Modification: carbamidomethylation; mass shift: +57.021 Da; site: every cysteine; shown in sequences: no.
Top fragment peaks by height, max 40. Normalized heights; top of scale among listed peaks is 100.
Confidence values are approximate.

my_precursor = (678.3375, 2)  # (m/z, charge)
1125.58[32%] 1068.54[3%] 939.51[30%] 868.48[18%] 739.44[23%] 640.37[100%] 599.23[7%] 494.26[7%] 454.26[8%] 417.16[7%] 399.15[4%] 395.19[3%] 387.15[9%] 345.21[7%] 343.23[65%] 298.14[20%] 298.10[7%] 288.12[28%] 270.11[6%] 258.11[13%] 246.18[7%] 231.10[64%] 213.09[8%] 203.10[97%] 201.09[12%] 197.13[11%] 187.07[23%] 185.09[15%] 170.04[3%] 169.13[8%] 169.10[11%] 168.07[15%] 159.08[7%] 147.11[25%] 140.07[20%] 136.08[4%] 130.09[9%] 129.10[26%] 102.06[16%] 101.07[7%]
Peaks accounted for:
101.07,imm Q
102.06,a(1)
201.09,b(2)
270.11,b(3)-H2O
288.12,b(3)
640.37,y(5)
1068.54,y(10)
ID: EASAAASQAEHKR (likely)
Neutral mass: 1354.660 Da

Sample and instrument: Origin (species): Phaeocystis antarctica. Protease for the digest: trypsin. For these measurements the instrument was Q Exactive.